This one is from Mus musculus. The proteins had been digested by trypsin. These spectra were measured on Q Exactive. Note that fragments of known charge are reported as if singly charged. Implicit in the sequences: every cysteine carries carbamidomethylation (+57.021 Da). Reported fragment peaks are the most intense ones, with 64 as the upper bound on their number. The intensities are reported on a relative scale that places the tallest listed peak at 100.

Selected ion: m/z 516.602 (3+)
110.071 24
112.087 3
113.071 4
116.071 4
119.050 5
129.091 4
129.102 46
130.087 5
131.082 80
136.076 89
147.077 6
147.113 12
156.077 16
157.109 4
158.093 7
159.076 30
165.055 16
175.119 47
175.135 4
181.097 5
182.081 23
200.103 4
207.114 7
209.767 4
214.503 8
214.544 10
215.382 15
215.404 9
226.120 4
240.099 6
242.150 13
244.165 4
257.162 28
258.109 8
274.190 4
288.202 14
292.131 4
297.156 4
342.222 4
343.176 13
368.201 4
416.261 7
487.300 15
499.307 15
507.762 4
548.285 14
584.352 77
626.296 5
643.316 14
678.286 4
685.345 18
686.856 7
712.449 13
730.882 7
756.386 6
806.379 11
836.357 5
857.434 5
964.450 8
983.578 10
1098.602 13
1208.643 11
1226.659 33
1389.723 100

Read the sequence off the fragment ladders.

At charge 3+, a precursor m/z of 516.602 gives a neutral mass of 1546.784 Da.

y series from the C-terminal end, starting value H2O + H+ (19.018):
y1 175.119: +156.101 = R
y2 288.202: +113.083 = L/I
y3 416.261: +128.059 = Q
y4 487.300: +71.039 = A
y5 584.352: +97.052 = P
y6 712.449: +128.097 = K
y8 983.578: +271.129 = a gap (could be D + R, in either order)
y9 1098.602: +115.024 = D
y10 1226.659: +128.057 = Q
y11 1389.723: +163.064 = Y
Gap from the last y ion to MH+: 158.07 = a gap (could be A + S, or G + T, in either order)

b series, N-terminal end first, starting from the mass of a proton (1.007):
b2 159.076: +158.069 = a gap (could be A + S, or G + T, in either order)
b? 836.357: +677.281 = residues not identified by this step
b? 964.450: +128.093 = K

These steps get as far as <158.069>YQD<271.129>KPAQLR, leaving the gaps open. L is written for L/I.

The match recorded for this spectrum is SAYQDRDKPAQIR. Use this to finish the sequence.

SA weighs 158.069, for the gap of 158.069.
RD weighs 271.128, for the gap of 271.129.
The whole peptide comes to 1546.785 Da, against 1546.784 measured.

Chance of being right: 99%
Labelled peaks:
m/z 1389.723: y11+
m/z 136.076: imm. Y
m/z 131.082: a2+
m/z 584.352: y5+
m/z 175.119: y1+
m/z 1226.659: y10+
m/z 159.076: b2+
m/z 487.300: y4+
m/z 288.202: y2+
m/z 712.449: y6+
m/z 242.150: QI internal
m/z 1098.602: y9+
m/z 1208.643: y10-H2O+
m/z 983.578: y8+
m/z 964.450: b8+
m/z 416.261: y3+
m/z 158.093: y1-NH3+
m/z 686.856: y11-NH3++
m/z 730.882: y12++
m/z 836.357: b7+
m/z 297.156: PAQ internal
m/z 157.109: y1-H2O+
m/z 292.131: YQ internal
m/z 200.103: AQ internal
m/z 112.087: imm. R-NH3